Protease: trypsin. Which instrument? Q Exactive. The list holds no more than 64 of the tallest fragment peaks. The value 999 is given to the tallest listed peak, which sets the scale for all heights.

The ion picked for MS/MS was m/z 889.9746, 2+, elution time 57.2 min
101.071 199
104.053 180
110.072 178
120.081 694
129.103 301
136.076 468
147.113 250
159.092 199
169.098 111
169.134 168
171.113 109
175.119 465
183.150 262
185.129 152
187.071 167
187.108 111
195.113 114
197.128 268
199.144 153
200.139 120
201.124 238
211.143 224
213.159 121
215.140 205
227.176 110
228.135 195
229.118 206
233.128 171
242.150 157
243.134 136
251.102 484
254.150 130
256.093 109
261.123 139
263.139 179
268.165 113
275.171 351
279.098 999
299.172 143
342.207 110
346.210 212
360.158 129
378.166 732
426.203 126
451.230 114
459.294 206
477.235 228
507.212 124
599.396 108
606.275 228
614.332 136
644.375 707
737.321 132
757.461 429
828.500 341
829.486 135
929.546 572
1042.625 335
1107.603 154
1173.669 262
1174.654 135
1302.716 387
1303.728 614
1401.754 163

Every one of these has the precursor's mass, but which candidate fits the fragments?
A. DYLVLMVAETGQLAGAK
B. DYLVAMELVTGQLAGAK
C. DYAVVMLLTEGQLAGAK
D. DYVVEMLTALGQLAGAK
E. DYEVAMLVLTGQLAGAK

Candidate D, DYVVEMLTALGQLAGAK. Series b and y, matched ions: 6 for A, 6 for B, 6 for C, 16 for D and 7 for E.

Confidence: secure
Annotated peaks: immonium Q (101.071); immonium M (104.053); y1-H2O (129.103); immonium Y (136.076); y1 (147.113); int LG (171.113); int AL (185.129); int LT-H2O (197.128); int VV (199.144); y2-H2O (200.139); y2-NH3 (201.124); int LT (215.140); int VE (229.118); int QL (242.150); a2 (251.102); int YV (263.139); y3 (275.171); b2 (279.098); int LGQ (299.172); y4 (346.210); b3-H2O (360.158); b3 (378.166); y5 (459.294); b4 (477.235); b5 (606.275); y7 (644.375); b6 (737.321); y8 (757.461); y9 (828.500); y10 (929.546); y11 (1042.625); y12 (1173.669); y13 (1302.716); y13 isotope (1303.728)